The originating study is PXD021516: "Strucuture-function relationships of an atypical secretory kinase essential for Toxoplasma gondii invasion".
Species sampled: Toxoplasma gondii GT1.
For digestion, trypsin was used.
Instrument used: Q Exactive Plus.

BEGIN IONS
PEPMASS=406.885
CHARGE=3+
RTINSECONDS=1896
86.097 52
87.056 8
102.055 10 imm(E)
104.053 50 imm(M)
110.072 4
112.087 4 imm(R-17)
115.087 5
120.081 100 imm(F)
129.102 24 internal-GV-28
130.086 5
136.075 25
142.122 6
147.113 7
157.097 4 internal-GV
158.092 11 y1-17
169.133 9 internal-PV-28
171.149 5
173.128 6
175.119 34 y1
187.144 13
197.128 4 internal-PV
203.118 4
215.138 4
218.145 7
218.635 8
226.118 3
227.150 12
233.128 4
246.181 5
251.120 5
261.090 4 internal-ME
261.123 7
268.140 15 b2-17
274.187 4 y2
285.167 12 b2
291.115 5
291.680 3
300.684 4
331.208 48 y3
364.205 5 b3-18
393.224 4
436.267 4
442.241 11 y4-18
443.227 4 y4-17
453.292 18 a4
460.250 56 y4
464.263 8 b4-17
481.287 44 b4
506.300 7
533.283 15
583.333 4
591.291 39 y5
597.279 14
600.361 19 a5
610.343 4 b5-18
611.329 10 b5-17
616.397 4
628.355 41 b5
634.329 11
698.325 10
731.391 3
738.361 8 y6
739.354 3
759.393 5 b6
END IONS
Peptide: QRPVFMEGVR, 99%
Formula: C53H87N17O14S
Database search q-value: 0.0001
Protein: Dense granule protein GRA8 (TGGT1_254720, A0A125YYI5)
Taxon: Toxoplasma gondii
Observed mass: 1217.633 Da
Order not fixed by the main ion series: Q1-R2, P3-V4